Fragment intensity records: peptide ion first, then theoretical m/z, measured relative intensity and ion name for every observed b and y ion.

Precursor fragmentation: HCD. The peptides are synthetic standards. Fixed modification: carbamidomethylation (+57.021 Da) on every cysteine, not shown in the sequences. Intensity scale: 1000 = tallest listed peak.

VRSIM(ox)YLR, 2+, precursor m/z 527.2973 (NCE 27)
175.119 | 1000 y1+
798.418 | 656 y6+
879.476 | 586 b7+
766.392 | 399 b6+
256.177 | 263 b2+
603.328 | 228 b5+
383.699 | 148 b6++
598.302 | 105 y4+
477.763 | 85 y7++
302.168 | 85 b5++
711.386 | 50 y5+
440.241 | 42 b7++
456.293 | 31 b4+

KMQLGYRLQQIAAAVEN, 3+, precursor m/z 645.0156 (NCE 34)
133.061 | 1000 y1+
751.419 | 930 b13++
786.938 | 767 b14++
715.900 | 631 b12++
623.840 | 540 b10++
680.382 | 329 b11++
836.472 | 123 b15++
262.103 | 87 y2+
559.811 | 86 b9++
1118.614 | 73 b9+
501.285 | 63 b4+
260.143 | 42 b2+

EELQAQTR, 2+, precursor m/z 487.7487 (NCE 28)
475.262 | 1000 y4+
603.321 | 784 y5+
716.405 | 521 y6+
404.225 | 429 y3+
259.092 | 386 b2+
358.706 | 235 y6++
276.167 | 207 y2+
175.119 | 129 y1+
302.164 | 85 y5++
372.177 | 56 b3+

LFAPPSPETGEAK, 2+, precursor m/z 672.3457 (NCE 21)
506.751 | 1000 y10++
542.269 | 282 y11++
1012.495 | 149 y10+
261.160 | 104 b2+
332.197 | 103 b3+
915.442 | 74 y9+
1083.532 | 56 y11+
731.357 | 16 y7+
429.250 | 12 b4+
458.225 | 11 y9++
218.150 | 9 y2+
615.804 | 8 y12++
613.334 | 6 b6+
818.389 | 6 y8+
505.262 | 4 y5+
1126.542 | 3 b11+
147.113 | 3 y1+
526.302 | 2 b5+
1230.600 | 2 y12+
404.214 | 2 y4+
1197.579 | 1 b12+
940.477 | 1 b9+
347.193 | 1 y3+

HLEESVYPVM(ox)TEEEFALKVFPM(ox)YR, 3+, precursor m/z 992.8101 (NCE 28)
251.150 | 1000 b2+
858.399 | 626 b7+
695.336 | 341 b6+
828.407 | 339 y6+
729.339 | 269 y5+
1141.547 | 244 y18++
1060.016 | 213 y17++
582.270 | 208 y4+
509.235 | 196 b4+
596.267 | 181 b5+
175.119 | 162 y1+
380.193 | 155 b3+
961.955 | 130 y15++

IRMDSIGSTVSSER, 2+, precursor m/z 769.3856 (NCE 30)
516.260 | 1000 b4+
1022.511 | 824 y10+
175.119 | 697 y1+
822.395 | 482 y8+
1268.579 | 396 y12+
1363.652 | 309 b13+
1060.546 | 279 b10+
270.192 | 186 b2+
935.479 | 160 y9+
1137.538 | 144 y11+
603.292 | 115 b5+
1147.578 | 110 b11+
961.477 | 107 b9+
773.397 | 104 b7+
765.374 | 101 y7+
716.376 | 98 b6+
569.273 | 97 y11++
712.844 | 97 y13++
478.226 | 93 y4+
860.429 | 68 b8+
678.342 | 66 y6+
1234.610 | 57 b12+
304.162 | 52 y2+
634.793 | 49 y12++
391.194 | 48 y3+
577.294 | 43 y5+

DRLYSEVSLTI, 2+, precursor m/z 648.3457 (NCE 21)
233.150 | 1000 y2+
1063.542 | 898 b9+
582.798 | 848 b10++
132.102 | 329 y1+
863.426 | 302 b7+
950.458 | 252 b8+
1164.589 | 125 b10+
764.357 | 115 b6+
475.733 | 112 b8++
346.234 | 100 y3+

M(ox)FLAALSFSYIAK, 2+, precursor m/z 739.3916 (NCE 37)
408.195 | 1000 b3+
295.111 | 896 b2+
218.150 | 340 y2+
147.113 | 256 y1+
581.329 | 251 y5+
815.430 | 239 y7+
331.234 | 228 y3+
999.551 | 203 y9+
494.297 | 173 y4+
928.514 | 161 y8+
1070.588 | 150 y10+
728.398 | 106 y6+
479.232 | 90 b4+

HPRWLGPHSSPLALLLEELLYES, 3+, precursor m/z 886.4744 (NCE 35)
775.423 | 1000 b14++
831.965 | 873 b15++
718.881 | 799 b13++
1017.550 | 277 b18++
953.028 | 231 b17++
888.507 | 228 b16++
683.362 | 161 b12++
235.119 | 108 b2+
578.294 | 104 b10++
747.405 | 89 b6+
981.517 | 74 b8+
1068.549 | 72 b9+
1074.092 | 72 b19++
1130.634 | 50 b20++
398.156 | 42 y3+
690.383 | 39 b5+
235.092 | 37 y2+
626.820 | 35 b11++
106.050 | 16 y1+

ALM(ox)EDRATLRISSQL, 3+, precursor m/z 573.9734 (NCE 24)
794.909 | 1000 b14++
768.396 | 595 y13++
132.102 | 298 y1+
730.880 | 265 b13++
185.128 | 218 b2+
687.364 | 138 b12++
694.878 | 127 y12++
547.309 | 62 y5+
332.164 | 38 b3+
587.306 | 34 b10++
630.357 | 33 y11++
643.848 | 31 b11++
260.160 | 27 y2+
452.713 | 24 b8++
402.189 | 20 b7++
824.938 | 20 y14++
494.793 | 16 y9++
366.671 | 14 b6++